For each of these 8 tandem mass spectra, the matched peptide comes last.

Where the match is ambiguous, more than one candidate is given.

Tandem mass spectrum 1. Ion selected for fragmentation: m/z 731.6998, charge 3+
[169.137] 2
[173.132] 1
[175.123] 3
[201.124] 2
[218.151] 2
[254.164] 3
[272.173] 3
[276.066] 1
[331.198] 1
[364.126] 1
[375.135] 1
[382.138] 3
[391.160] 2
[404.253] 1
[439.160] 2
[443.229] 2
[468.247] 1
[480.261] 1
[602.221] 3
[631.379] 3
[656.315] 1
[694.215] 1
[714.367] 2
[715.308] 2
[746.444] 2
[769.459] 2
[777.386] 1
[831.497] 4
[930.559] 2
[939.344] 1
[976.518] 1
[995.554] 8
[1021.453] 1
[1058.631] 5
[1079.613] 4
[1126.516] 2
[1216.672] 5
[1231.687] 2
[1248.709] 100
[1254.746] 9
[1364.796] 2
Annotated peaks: 631.379 (y6), 831.497 (y8 +TV), 930.559 (y9 +V), 1058.631 (y11 +GA), 1254.746 (y13 +PV), 939.344 (b8), 1364.796 (y14-H2O), 694.215 (b6-H2O)
Best hit: ESGYC(cam)DVQPVGAVTVGLEGKK (high)
Modified residues: carbamidomethylation on C5
Precursor error: -0.3 ppm
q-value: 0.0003
Species: Streptomyces rimosus
Order not shown by the fragments: E1-Q8, P9-V10, G11-A12, T14-V15, G16-K21

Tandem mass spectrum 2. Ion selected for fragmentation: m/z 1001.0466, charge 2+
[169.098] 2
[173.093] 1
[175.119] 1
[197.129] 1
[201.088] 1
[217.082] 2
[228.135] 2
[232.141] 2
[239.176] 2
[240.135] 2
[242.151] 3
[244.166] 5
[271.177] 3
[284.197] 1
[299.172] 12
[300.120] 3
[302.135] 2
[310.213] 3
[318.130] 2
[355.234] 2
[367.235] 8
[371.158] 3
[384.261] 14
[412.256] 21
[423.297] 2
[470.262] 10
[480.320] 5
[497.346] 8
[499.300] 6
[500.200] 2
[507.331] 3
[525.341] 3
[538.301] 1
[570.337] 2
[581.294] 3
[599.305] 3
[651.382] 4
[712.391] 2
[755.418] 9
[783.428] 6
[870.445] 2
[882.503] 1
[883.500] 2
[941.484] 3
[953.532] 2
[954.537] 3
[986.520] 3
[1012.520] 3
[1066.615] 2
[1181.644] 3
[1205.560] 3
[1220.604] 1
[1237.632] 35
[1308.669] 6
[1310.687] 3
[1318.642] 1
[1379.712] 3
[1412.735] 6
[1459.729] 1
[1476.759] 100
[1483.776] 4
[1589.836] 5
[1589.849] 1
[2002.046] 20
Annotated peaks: 175.119 (y1 +R), 232.141 (y2 +G), 499.300 (y5 +PAV), 570.337 (y6 +A), 755.418 (y8 +NA), 870.445 (y9 +D), 941.484 (y10 +A), 1012.520 (y11 +A), 1237.632 (y13 +PQ), 1308.669 (y14 +A), 1379.712 (y15 +A), 1476.759 (y16 +P), 1589.836 (y17 +I), 228.135 (b3 +GLG), 299.172 (b4 +A), 412.256 (b5 +L), 525.341 (b6 +I), 1220.604 (y13-NH3), 1459.729 (y16-NH3), 507.331 (b6-H2O), 271.177 (a4), 384.261 (a5), 497.346 (a6), 169.098 (internal-PA), 240.135 (internal-PAA), 242.151 (internal-LGA), 355.234 (internal-LGAL)
Best hit: GLGALIPAAPQAADNAAPAVGR (very high)
Modified residues: none
Precursor error: -0.8 ppm
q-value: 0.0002
Species: Streptomyces rimosus
Order not shown by the fragments: G1-G3, P10-Q11, N15-A16, P18-V20

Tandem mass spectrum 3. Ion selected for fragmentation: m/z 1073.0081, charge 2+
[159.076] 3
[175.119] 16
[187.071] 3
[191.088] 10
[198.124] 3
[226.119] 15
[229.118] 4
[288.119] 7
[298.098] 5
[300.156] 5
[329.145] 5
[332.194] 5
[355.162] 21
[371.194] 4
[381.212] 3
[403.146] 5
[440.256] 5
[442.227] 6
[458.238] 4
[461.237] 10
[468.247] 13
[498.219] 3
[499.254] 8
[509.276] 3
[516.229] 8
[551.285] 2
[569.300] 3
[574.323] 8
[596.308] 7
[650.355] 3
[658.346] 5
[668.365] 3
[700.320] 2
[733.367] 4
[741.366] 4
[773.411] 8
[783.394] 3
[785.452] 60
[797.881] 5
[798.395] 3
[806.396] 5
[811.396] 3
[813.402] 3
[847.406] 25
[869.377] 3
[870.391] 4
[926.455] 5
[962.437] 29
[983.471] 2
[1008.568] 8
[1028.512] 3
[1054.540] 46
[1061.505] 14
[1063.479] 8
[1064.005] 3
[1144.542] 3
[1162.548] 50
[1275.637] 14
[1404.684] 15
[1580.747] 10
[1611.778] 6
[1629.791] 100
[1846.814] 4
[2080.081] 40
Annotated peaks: 381.212 (y3 +SFK), 509.276 (y4 +Q), 596.308 (y5 +S), 733.367 (y6 +H), 847.406 (y8 +GG), 962.437 (y9 +D), 1061.505 (y10 +V), 1162.548 (y11 +T), 1275.637 (y12 +I), 1404.684 (y13 +E), 1629.791 (y15 +PQ), 229.118 (b2 +LD), 516.229 (b5 +TGE), 870.391 (b8 +PQE), 983.471 (b9 +I), 1144.542 (y11-H2O), 1611.778 (y15-H2O), 806.396 (y15-H2O++), 498.219 (b5-H2O), 1064.005 (p-H2O++), 159.076 (internal-TG), 187.071 (internal-GE), 198.124 (internal-PQ-CO), 226.119 (internal-PQ), 288.119 (internal-TGE), 329.145 (internal-VDGG), 355.162 (internal-EPQ), 371.194 (internal-QEI), 403.146 (internal-DTGE), 468.247 (internal-PQEI), 668.365 (internal-PQEITV)
Best hit: LDTGEPQEITVDGGHSQSFK (very high)
Modified residues: none
Precursor error: -0.3 ppm
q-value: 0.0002
Species: Streptomyces rimosus
Order not shown by the fragments: L1-D2, T3-E5, P6-Q7, S18-K20

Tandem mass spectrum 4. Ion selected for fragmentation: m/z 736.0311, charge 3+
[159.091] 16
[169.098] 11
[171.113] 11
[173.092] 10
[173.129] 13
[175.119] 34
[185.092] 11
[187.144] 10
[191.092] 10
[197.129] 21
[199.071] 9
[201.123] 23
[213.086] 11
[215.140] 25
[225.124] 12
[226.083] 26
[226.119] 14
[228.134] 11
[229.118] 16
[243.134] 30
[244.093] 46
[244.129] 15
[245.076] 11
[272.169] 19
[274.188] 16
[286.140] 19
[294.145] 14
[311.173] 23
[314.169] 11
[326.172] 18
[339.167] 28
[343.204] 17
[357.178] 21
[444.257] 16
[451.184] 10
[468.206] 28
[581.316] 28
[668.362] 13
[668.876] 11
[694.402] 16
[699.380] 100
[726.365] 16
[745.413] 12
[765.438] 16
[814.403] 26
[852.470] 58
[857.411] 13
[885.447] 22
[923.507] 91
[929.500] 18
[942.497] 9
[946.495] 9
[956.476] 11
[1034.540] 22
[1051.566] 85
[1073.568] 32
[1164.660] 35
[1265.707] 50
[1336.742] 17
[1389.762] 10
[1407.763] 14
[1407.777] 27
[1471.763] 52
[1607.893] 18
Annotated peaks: 175.119 (y1 +R), 699.380 (y6), 814.403 (y7 +D), 885.447 (y8 +A), 956.476 (y9 +A), 243.134 (b2 +EL), 225.124 (b2-H2O), 326.172 (b3-H2O), 668.362 (b7-H2O), 215.140 (a2), 159.091 (imm. W)
Best hit: ELTALGTWGGTYAADPLEQGR (high)
Modified residues: none
Precursor error: +0.6 ppm
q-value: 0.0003
Species: Streptomyces rimosus
Order not shown by the fragments: E1-L2, T3-Y12, P16-G20

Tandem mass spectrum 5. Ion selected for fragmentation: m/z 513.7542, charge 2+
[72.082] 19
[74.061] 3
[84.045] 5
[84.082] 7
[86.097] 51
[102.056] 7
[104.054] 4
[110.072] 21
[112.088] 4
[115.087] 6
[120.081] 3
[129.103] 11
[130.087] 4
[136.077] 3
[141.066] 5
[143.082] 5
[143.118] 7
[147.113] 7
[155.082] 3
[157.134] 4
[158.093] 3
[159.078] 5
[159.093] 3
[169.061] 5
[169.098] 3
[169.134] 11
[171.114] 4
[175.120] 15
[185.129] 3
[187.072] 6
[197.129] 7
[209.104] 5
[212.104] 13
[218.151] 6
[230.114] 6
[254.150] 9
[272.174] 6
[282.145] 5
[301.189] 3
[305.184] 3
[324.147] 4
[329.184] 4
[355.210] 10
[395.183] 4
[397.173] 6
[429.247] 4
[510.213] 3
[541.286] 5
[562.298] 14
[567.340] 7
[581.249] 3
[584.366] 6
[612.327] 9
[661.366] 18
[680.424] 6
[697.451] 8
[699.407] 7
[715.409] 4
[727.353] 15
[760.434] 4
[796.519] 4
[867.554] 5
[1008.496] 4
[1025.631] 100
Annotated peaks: 147.113 (y1 +K), 218.151 (y2 +A), 355.210 (y3 +H), 541.286 (y4 +W), 612.327 (y5 +A), 727.353 (y6 +D), 187.072 (b2 +EG), 129.103 (y1-H2O), 130.087 (y1-NH3), 169.061 (b2-H2O), 282.145 (b3-H2O), 397.173 (b4-H2O), 102.056 (a1), 159.078 (a2), 395.183 (internal-AWH), 510.213 (internal-DAWH), 84.045 (imm. E-H2O), 84.082 (imm. K-NH3), 86.097 (imm. L/I), 110.072 (imm. H), 159.093 (imm. W)
Best hit: EGLDAWHAK (very high)
Modified residues: none
Precursor error: +0.8 ppm
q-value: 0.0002
Species: Streptomyces rimosus
Order not shown by the fragments: E1-G2

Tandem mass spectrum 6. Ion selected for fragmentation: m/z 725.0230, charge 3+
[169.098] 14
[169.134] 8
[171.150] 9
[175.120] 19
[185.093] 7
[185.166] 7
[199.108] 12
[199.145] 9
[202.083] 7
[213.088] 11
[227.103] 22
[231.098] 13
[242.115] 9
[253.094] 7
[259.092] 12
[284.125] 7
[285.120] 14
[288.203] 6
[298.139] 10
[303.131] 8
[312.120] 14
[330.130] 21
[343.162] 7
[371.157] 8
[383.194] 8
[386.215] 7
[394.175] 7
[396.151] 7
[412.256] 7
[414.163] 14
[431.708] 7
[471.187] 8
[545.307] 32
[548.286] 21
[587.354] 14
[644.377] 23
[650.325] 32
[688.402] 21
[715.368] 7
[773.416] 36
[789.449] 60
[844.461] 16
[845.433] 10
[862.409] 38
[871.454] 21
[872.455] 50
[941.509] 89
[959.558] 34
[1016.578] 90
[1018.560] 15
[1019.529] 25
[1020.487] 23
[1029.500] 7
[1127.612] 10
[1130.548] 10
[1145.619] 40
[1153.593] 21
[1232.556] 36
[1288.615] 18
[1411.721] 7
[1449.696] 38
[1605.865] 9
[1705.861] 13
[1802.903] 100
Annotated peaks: 175.120 (y1 +R), 288.203 (y2 +L), 545.307 (y5 +GEA), 644.377 (y6 +V), 773.416 (y7 +E), 844.461 (y8 +A), 941.509 (y9 +P), 1153.593 (y11 +PD), 1705.861 (y16), 1802.903 (y17 +P), 242.115 (b3 +SGP), 371.157 (b4 +E), 1020.487 (b10), 1232.556 (b12 +PD), 343.162 (a4), 284.125 (internal-GPE), 298.139 (internal-PAE), 650.325 (internal-PPRPSD)
Best hit: SGPEPPRPSDPDPAEVGEALR (very high)
Modified residues: none
Precursor error: +1.1 ppm
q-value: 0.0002
Species: Streptomyces rimosus
Order not shown by the fragments: S1-P3, P6-D10, P11-D12, G17-A19

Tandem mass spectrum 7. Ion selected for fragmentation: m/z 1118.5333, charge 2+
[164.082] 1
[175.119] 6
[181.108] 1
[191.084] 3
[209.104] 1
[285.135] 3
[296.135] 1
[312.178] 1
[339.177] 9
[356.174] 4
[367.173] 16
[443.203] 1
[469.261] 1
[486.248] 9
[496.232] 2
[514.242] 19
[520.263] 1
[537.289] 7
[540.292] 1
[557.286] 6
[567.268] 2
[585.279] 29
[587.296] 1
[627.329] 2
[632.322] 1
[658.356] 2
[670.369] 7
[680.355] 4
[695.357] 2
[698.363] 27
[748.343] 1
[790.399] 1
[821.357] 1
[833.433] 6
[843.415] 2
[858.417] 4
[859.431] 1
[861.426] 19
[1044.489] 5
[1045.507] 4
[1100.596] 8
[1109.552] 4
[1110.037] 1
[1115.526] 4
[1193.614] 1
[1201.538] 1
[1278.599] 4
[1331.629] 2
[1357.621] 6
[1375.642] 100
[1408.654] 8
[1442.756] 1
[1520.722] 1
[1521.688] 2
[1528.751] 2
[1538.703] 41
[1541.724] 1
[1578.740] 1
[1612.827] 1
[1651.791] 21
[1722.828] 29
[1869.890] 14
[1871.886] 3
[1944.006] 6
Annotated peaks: 175.119 (y1 +R), 312.178 (y2 +H), 537.289 (y4 +PQ), 695.357 (y6 +GT), 858.417 (y7 +Y), 1044.489 (y9 +GE), 1115.526 (y10 +A), 1278.599 (y11 +Y), 1375.642 (y12 +P), 1538.703 (y13 +Y), 1651.791 (y14 +L), 1722.828 (y15 +A), 1869.890 (y16 +F), 367.173 (b4), 514.242 (b5 +F), 585.279 (b6 +A), 698.363 (b7 +L), 861.426 (b8 +Y), 520.263 (y4-NH3), 1357.621 (y12-H2O), 1521.688 (y13-NH3), 496.232 (b5-H2O), 567.268 (b6-H2O), 680.355 (b7-H2O), 843.415 (b8-H2O), 339.177 (a4), 486.248 (a5), 557.286 (a6), 670.369 (a7), 833.433 (a8), 181.108 (internal-AH-CO), 209.104 (internal-AH), 285.135 (internal-HF), 296.135 (internal-SAH), 356.174 (internal-AHF), 443.203 (internal-SAHF)
Best hit: ASAHFALYPYAGEYGTPQHR (very high)
Modified residues: none
Precursor error: +1.0 ppm
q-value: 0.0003
Species: Streptomyces rimosus
Order not shown by the fragments: A1-H4, G12-E13, G15-T16, P17-Q18

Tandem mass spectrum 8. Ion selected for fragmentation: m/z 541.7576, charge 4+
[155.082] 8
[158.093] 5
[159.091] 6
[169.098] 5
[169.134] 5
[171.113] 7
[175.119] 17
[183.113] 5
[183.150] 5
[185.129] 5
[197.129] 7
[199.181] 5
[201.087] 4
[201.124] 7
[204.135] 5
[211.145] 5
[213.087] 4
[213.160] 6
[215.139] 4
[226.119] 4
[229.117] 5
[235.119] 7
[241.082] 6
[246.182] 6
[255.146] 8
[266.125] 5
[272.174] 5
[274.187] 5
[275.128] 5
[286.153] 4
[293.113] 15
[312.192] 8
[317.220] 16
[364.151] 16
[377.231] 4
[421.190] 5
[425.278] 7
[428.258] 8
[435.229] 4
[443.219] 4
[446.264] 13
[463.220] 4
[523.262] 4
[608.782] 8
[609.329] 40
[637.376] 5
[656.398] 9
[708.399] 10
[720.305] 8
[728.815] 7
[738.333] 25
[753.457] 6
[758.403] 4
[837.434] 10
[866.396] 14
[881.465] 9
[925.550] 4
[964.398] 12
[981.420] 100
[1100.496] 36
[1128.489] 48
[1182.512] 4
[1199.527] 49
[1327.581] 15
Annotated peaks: 246.182 (y2 +VK), 317.220 (y3 +A), 446.264 (y4 +E), 609.329 (y5 +Y), 708.399 (y6 +V), 837.434 (y7 +E), 286.153 (b2 +RE), 738.333 (b5 +WEH), 866.396 (b6 +Q), 981.420 (b7 +D), 1128.489 (b8 +F), 1199.527 (b9 +A), 1327.581 (b10 +Q), 728.815 (b11++ +E), 428.258 (y4-H2O), 964.398 (b7-NH3), 1182.512 (b9-NH3), 720.305 (b11-NH3++), 1100.496 (a8), 171.113 (internal-AV), 201.087 (internal-EA), 201.124 (internal-EV-CO), 229.117 (internal-EV), 266.125 (internal-HQ), 293.113 (internal-YE), 364.151 (internal-YEA), 463.220 (internal-VYEA), 159.091 (imm. W)
Best hit: REWEHQDFAQEVYEAVK (very high)
Modified residues: none
Precursor error: -0.4 ppm
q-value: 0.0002
Species: Streptomyces rimosus
Order not shown by the fragments: R1-E2, W3-H5, V16-K17

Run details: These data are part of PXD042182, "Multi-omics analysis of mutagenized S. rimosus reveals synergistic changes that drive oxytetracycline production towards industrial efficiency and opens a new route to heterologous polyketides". Biological source: Streptomyces rimosus subsp. rimosus. Proteins were proteolysed with trypsin. Instrument of acquisition: Q Exactive HF. Fragments with a clear isotope pattern were recalculated as singly charged ions.